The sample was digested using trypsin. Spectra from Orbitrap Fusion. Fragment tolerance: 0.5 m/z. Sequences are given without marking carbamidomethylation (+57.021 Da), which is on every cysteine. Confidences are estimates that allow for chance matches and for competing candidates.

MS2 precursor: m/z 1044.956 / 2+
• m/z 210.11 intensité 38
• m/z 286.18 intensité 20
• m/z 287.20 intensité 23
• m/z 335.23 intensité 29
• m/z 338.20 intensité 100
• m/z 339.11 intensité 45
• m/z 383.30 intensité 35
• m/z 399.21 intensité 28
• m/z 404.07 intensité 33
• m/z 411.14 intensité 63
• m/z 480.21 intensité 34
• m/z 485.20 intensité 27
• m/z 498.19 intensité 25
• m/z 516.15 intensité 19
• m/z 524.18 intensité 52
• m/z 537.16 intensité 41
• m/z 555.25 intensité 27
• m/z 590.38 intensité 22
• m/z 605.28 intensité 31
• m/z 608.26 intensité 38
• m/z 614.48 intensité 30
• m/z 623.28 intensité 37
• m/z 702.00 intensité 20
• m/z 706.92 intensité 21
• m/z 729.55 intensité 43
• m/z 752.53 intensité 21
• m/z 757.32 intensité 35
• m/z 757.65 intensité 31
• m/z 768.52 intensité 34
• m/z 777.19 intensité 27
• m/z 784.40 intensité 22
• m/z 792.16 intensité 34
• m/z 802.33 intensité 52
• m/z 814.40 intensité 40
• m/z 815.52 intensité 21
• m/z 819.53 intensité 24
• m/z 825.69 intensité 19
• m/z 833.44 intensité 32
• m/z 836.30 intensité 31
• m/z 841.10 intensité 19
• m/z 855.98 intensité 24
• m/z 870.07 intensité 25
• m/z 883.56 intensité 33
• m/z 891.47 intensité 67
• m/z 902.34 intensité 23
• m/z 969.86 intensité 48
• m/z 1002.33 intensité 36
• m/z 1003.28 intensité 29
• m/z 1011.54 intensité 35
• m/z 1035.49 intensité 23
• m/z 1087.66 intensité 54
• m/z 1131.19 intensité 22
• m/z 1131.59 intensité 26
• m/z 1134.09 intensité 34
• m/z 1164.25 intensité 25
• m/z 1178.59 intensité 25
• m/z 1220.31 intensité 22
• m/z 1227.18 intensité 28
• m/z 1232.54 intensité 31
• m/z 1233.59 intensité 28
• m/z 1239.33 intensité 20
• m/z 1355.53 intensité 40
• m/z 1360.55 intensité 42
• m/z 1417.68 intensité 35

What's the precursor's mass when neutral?
First m/z − 1.00728, then × 2: 2087.897 Da.

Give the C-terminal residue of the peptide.
R = arginine.

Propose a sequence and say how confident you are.
EPSDSGVGQTESLYDADYR (99%)

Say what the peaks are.
338.20 (y2) | 411.14 (b4-18) | 802.33 (y6) | 524.18 (y4) | 729.55 (b8) | 1360.55 (y11) | 1002.33 (y8) | 1417.68 (y12) | 1232.54 (y10) | 1003.28 (y8 13C) | 1233.59 (y10 13C) | 555.25 (b6-18) | 1131.59 (y9) | 498.19 (b5-18) | 784.40 (y6-18) | 286.18 (a3) | 516.15 (b5)